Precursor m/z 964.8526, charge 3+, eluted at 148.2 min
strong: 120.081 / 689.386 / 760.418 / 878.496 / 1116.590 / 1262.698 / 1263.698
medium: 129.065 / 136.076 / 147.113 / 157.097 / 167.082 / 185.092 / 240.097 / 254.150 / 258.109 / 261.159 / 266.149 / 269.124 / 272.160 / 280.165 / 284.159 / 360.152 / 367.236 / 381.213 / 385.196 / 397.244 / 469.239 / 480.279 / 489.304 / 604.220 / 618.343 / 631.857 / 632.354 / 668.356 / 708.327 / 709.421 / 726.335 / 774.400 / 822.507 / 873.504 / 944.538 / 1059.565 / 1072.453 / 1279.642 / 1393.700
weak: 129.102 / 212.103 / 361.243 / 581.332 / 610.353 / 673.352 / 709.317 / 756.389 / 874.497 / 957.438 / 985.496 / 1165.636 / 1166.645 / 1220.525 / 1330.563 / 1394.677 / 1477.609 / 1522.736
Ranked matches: {"GLTIVGSVIVGNFLENYGDALAAEQTIK": "99%"}
Modified residues: none
Formula: C130H210N32O42
Monoisotopic mass: 2891.5280 Da
Precursor mass error: +2.7 ppm
Backbone bonds with an ion: 14 of 27
Order not shown by the fragments: G1-T3, I4-L14, T26-I27
Ions assigned:
147.11: y1
361.24: y3
489.30: y4
618.34: y5
689.39: y6
760.42: y7
873.50: y8
944.54: y9
1059.57: y10
1116.59: y11
1279.64: y12
1393.70: y13
1522.74: y14
272.16: b3
129.10: y1-H2O
254.15: b3-H2O
367.24: b4-H2O
610.35: b7-H2O
709.42: b8-H2O
822.51: b9-H2O
157.10: int. VG
261.16: int. FL
120.08: immonium F
136.08: immonium Y
874.50: y8 isotope
Probable second peptide in the scan: EQPGNTVSSGQEDFPSVLFETAASLPSLSPLSTVSFK, 4+, precursor 964.24. Ions: b2 258.11, y3 381.21, y4 480.28, y5 581.33, y6 668.36, b7 726.34, y8 878.50, b10 957.44, y11 1165.64, y12 1262.70

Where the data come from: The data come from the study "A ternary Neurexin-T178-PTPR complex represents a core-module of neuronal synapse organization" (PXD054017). The study's record names Mus musculus and Rattus norvegicus. The sample: material: brain membrane fraction; treatment: none (input membranes); method: Q Exactive HF-X, HCD top25. Proteins were proteolysed with trypsin. The peptide ions were fragmented by HCD.